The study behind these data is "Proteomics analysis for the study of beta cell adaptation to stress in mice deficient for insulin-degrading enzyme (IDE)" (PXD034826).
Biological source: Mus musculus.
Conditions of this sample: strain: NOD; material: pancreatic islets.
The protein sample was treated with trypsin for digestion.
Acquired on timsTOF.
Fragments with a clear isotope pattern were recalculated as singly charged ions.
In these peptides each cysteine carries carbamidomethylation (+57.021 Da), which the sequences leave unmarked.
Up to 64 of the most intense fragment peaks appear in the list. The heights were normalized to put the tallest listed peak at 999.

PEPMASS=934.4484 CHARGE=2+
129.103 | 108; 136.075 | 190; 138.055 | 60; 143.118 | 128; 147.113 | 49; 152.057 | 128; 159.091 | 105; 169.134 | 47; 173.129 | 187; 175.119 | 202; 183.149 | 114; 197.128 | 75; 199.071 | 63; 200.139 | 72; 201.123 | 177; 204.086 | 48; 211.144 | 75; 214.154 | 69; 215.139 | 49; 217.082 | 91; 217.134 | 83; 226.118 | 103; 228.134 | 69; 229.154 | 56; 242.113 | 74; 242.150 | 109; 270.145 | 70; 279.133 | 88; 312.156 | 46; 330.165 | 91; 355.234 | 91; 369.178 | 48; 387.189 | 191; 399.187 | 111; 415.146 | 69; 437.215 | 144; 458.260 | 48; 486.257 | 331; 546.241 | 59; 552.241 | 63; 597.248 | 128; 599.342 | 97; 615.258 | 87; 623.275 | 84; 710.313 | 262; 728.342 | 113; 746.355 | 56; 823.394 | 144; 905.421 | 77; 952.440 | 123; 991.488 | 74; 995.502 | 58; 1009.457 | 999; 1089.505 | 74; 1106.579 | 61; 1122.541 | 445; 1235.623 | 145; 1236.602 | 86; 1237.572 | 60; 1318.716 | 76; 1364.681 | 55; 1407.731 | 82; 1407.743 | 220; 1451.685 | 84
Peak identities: y1 at 175.119 | y3 at 437.215 | y4 at 552.241 | y5 at 623.275 | y6 at 710.313 | y7 at 823.394 | y8 at 952.440 | y9 at 1009.457 | y10 at 1122.541 | y11 at 1235.623 | y12 at 1364.681 | y13 at 1451.685 | b2 at 201.123 | b7 at 746.355 | b3-18 at 270.145 | b4-18 at 399.187 | b6-18 at 615.258 | b7-18 at 728.342 | a2 at 173.129 | internal SE-18 at 199.071 | internal SE at 217.082 | internal LSE-18 at 312.156 | internal LSE at 330.165 | internal GELS at 387.189
Best candidate: SLSESELIGELSADFDR, 0.99
Mods: none
Calculated mass: 1866.8847 Da
Protein: Calpastatin (Cast, P51125)
Species: Mus musculus
Measured neutral mass: 1866.882 Da
Order not fixed by the main ion series: S1-L2, S3-E4, F15-D16